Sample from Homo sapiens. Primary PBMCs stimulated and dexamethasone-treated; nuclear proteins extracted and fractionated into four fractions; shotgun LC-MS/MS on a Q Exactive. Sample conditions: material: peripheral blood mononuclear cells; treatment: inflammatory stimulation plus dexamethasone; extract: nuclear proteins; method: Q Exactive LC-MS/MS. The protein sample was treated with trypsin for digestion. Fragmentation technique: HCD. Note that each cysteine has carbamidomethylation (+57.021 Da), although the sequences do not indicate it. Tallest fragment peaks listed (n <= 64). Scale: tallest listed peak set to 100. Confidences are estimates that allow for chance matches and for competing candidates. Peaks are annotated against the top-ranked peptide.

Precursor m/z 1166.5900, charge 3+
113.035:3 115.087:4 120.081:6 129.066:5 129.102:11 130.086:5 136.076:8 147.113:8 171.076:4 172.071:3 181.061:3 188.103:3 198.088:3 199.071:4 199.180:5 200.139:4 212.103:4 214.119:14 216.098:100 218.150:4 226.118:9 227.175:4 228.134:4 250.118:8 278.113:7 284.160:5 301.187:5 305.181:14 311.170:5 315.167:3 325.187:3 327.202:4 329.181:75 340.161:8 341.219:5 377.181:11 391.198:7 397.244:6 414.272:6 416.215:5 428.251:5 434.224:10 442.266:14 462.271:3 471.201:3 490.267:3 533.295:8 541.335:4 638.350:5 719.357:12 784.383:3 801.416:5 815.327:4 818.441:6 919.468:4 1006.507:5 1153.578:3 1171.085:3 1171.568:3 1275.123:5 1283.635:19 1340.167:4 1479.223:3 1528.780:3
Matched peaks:
mz,ion
147.113,y1
218.150,y2
305.181,y3
434.224,y4
533.295,y5
719.357,y7
919.468,y9
1006.507,y10
1153.578,y11
1283.635,y23++
1340.167,y24++
216.098,b2
329.181,b3
442.266,b4
541.335,b5
818.441,b7
129.102,y1-H2O
130.086,y1-NH3
200.139,y2-H2O
416.215,y4-H2O
1275.123,y23-NH3++
198.088,b2-H2O
199.071,b2-NH3
311.170,b3-H2O
638.350,b6-NH3
801.416,b7-NH3
188.103,a2
301.187,a3
414.272,a4
199.180,int LI-CO
214.119,int VN
226.118,int PQ
227.175,int LI
228.134,int NL
250.118,int NY-CO
278.113,int NY
327.202,int IVN
340.161,int PQN
341.219,int NLI
377.181,int VNY
391.198,int NYL
471.201,int PQNM
490.267,int IVNY
120.081,F immonium
136.076,Y immonium
Best match: TNLIVNYLPQNMTQDELRSLFSSIGEVESAK with an M+1 precursor (prob. 80%) / TNLIVN(+0.98)YLPQNMTQDELRSLFSSIGEVESAK (prob. 5%)
Source protein: ELAV-like protein 1 (ELAVL1, Q15717)
Observed mass: 3496.748 Da (M+1 peak)